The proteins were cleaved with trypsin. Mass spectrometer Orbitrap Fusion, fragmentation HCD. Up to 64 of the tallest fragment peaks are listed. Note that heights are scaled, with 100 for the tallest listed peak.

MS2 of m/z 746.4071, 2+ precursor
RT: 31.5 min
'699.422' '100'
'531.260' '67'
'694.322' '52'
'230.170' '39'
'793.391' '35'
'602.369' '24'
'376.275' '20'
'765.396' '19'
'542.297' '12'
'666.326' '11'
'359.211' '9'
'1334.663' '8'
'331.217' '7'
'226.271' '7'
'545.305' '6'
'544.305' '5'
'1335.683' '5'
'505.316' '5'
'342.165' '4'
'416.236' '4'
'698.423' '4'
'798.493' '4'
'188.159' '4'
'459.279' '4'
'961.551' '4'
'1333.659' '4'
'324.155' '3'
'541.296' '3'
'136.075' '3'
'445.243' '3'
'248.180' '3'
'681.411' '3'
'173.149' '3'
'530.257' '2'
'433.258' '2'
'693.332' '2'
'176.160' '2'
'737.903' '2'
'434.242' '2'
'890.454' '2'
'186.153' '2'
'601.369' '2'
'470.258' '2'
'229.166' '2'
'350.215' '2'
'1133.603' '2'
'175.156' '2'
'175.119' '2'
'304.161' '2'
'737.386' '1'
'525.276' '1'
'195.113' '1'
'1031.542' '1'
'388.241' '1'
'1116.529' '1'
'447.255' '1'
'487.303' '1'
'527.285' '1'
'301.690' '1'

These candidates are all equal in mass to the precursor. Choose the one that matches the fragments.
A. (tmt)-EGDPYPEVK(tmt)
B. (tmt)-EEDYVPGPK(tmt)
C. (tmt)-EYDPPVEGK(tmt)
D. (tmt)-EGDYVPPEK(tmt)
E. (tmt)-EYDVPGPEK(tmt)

The answer is D. Matched b and y ions stand at 7 for A, 4 for B, 4 for C, 14 for D and 7 for E.

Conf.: 0.99
Peak assignments: 136.075 [Y immonium]; 195.113 [PP internal]; 230.170 [intact tag]; 324.155 [PPE internal]; 331.217 [a1]; 350.215 [y4^2]; 359.211 [b1]; 376.275 [y1]; 388.241 [a2]; 416.236 [b2]; 487.303 [y2-H2O]; 505.316 [y2]; 531.260 [b3]; 602.369 [y3]; 666.326 [a4]; 681.411 [y4-H2O]; 694.322 [b4]; 699.422 [y4]; 765.396 [a5]; 793.391 [b5]; 798.493 [y5]; 961.551 [y6]; 1116.529 [b8]; 1133.603 [y8]